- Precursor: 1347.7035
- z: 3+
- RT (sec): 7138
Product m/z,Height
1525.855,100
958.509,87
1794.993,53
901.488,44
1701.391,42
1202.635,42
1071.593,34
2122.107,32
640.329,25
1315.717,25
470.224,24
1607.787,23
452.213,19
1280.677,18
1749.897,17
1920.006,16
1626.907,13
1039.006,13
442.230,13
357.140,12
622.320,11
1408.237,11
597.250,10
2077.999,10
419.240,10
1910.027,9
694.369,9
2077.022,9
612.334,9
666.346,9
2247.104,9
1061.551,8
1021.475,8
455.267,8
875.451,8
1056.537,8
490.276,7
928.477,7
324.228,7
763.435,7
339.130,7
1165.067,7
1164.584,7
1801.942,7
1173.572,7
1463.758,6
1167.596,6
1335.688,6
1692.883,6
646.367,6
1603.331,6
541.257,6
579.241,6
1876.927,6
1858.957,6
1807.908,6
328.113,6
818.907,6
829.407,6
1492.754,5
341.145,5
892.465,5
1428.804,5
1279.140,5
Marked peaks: none
Potential peptides: no confident match
Neutral mass: 4040.089 Da

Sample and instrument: The sample analysed here came from Methylocystis hydrogenophila. Conditions of this sample: strain: SC2; material: cells. The protein sample was treated with trypsin for digestion. Tandem mass spectra were obtained on Q Exactive.